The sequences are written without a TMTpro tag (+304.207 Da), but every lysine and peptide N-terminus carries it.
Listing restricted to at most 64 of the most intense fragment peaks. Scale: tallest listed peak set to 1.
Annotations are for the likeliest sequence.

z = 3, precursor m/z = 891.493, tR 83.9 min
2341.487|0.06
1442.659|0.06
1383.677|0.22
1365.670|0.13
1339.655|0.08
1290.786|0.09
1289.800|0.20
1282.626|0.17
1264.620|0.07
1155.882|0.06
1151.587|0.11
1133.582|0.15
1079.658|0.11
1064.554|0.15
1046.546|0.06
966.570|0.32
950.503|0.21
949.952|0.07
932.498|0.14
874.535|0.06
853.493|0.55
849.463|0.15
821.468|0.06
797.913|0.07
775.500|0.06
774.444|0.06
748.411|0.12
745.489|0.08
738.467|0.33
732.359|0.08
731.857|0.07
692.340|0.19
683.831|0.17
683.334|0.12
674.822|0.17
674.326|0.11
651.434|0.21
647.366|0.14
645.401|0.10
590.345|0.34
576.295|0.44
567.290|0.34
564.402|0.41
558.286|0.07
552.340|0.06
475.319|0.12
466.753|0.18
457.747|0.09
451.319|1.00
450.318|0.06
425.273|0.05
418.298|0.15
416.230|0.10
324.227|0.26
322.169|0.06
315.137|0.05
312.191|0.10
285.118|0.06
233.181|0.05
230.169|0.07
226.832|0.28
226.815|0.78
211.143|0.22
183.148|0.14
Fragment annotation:
m/z 451.319: y1
m/z 564.402: y2
m/z 651.434: y3
m/z 738.467: y4
m/z 853.493: y5
m/z 966.570: y6
m/z 1079.658: y7
m/z 1289.800: y9
m/z 645.401: y9^2+
m/z 418.298: b1
m/z 475.319: b2
m/z 590.345: b3
m/z 647.366: b4
m/z 748.411: b5
m/z 849.463: b6
m/z 950.503: b7
m/z 1064.554: b8
m/z 1151.587: b9
m/z 1282.626: b10
m/z 1383.677: b11
m/z 932.498: b7-H2O
m/z 1046.546: b8-H2O
m/z 1133.582: b9-H2O
m/z 1264.620: b10-H2O
m/z 1365.670: b11-H2O
m/z 821.468: a6
m/z 183.148: internal PI-CO
m/z 211.143: internal PI
m/z 312.191: internal TPI
m/z 324.227: internal PIL
m/z 425.273: internal TPIL
m/z 552.340: internal PILID
Putative peptide: LGN(deam)GTTTNSMTPILIDSSIK
Estimated confidence: 0.99
Formula: C103[13C]14H200N24[15N]4O39S | Monoisotopic mass: 2671.4599 Da | From protein: Uncharacterized protein (Bd2644, Q6MJX2) | Protein's organism: Bdellovibrio bacteriovorus | Measured neutral mass: 2671.457 Da

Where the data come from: The protease used was trypsin. The instrument used was Orbitrap Fusion Lumos.